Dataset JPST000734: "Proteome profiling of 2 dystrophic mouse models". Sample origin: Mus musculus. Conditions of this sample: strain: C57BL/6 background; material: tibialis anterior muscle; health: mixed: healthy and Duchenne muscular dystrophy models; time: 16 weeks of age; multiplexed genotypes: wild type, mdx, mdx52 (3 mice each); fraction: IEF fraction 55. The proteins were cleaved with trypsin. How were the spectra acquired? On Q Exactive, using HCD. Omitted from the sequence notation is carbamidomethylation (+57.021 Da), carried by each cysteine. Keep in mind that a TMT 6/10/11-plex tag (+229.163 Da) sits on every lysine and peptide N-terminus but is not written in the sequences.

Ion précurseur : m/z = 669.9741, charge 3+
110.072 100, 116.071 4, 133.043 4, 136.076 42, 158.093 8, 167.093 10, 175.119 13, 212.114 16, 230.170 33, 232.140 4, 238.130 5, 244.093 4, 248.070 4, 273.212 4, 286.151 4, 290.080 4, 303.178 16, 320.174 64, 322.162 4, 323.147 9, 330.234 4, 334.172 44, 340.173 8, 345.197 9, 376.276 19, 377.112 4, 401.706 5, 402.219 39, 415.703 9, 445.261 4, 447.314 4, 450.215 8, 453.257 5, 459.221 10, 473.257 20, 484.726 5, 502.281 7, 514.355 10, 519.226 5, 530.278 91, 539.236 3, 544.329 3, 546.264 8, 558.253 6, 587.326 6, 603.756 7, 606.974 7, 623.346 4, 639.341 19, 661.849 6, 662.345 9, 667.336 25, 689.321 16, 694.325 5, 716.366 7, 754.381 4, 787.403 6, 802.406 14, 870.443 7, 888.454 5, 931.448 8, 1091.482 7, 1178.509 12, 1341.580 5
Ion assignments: 110.072 [imm H], 133.043 [imm C(cam)], 136.076 [imm Y], 158.093 [y1-NH3+], 175.119 [y1+], 230.170 [tag ion], 232.140 [y2+], 244.093 [int(NE)], 248.070 [int(SC)], 286.151 [y3-NH3+], 290.080 [int(CE)], 303.178 [y3+], 334.172 [b5++], 377.112 [int(SCE)], 401.706 [y7++], 402.219 [b2+], 415.703 [b6++], 445.261 [a3+], 450.215 [b7-H2O++], 459.221 [b7++], 473.257 [b3+], 502.281 [a4+], 530.278 [b4+], 539.236 [b8++], 546.264 [y5+], 603.756 [b9++], 639.341 [a5+], 667.336 [b5+], 689.321 [y6+], 802.406 [y7+], 931.448 [y8+], 1091.482 [y9+], 1178.509 [y10+], 1341.580 [y11+]
Possible identities:
* GDAGHYSCEIE(+14.02)NEAGR (85%)
* anything else (15%)
Elemental formula: C79[13C]4H127N24[15N]O31S | Monoisotopic mass: 2006.8955 Da | Mass error: +2.5 ppm | Explained intensity: 70% | Cleavages seen: 13 of 15 | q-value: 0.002 | Species: Mus musculus | Observed mass: 2006.900 Da